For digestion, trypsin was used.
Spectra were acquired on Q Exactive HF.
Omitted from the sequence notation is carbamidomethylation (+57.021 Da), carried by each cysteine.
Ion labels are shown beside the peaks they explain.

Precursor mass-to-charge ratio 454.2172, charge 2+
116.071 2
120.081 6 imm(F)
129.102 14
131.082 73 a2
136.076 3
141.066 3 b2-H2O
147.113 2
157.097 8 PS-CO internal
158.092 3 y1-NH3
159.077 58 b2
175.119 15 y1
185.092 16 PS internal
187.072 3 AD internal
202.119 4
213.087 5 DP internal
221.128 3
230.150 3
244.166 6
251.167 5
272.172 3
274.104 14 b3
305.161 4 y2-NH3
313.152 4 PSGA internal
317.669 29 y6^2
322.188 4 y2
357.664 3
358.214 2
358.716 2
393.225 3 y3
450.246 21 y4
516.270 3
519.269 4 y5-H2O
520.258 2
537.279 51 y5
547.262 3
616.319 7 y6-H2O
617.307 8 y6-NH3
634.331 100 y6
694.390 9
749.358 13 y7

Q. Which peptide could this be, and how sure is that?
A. SADPSGAFR - almost certain, 99%

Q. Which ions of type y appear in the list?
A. y1, y2, y3, y4, y5, y6 and y7.

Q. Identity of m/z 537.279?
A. m/z 537.279 represents y5, namely the last 5 residues (SGAFR), charge 1+.